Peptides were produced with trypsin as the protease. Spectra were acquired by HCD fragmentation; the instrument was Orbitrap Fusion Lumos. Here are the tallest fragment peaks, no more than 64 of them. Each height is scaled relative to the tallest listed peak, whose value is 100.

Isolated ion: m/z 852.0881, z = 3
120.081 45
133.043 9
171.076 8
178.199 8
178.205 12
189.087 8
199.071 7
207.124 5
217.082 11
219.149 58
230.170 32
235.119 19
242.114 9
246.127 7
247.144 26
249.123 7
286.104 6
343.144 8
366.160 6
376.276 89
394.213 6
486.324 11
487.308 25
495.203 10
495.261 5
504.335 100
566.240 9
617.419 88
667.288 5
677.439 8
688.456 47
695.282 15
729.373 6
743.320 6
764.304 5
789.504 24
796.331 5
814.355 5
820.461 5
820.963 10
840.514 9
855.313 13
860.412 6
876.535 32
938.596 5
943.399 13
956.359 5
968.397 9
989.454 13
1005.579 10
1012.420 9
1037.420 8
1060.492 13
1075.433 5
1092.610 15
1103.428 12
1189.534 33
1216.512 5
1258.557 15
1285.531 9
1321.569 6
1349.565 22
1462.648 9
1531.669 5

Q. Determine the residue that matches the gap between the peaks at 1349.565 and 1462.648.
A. Peak-to-peak difference 113.083; matches leucine or isoleucine (L/I), residue mass 113.084.

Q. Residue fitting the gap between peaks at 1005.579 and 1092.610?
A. The two peaks differ by 87.031; this matches serine (S), residue mass 87.032.

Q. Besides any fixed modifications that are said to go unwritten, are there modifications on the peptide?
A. Yes; carbamidomethylation on C11 and a TMT 6/10/11-plex tag on K20.

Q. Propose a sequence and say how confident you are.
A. FVFTPHMEAEC(+57.02)LSESTALQK(+229.16), probability 99%

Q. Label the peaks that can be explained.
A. 376.276 y(1)+ | 504.335 y(2)+ | 617.419 y(3)+ | 688.456 y(4)+ | 789.504 y(5)+ | 876.535 y(6)+ | 1005.579 y(7)+ | 1092.610 y(8)+ | 247.144 b(2)+ | 394.213 b(3)+ | 495.261 b(4)+ | 729.373 b(6)+ | 860.412 b(7)+ | 989.454 b(8)+ | 1060.492 b(9)+ | 1189.534 b(10)+ | 1349.565 b(11)+ | 1462.648 b(12)+ | 486.324 y(2)-H2O+ | 487.308 y(2)-NH3+ | 1531.669 b(13)-H2O+ | 219.149 a(2)+ | 1321.569 a(11)+ | 171.076 internal-ST-H2O | 189.087 internal-ST | 199.071 internal-SE-H2O | 207.124 internal-PH-CO | 217.082 internal-SE | 235.119 internal-PH | 249.123 internal-FT | 366.160 internal-PHM | 495.203 internal-PHME | 566.240 internal-PHMEA | 695.282 internal-PHMEAE | 120.081 immonium F | 133.043 immonium C(cam) | 230.170 tag ion

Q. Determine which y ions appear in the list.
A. y1, y2, y3, y4, y5, y6, y7 and y8.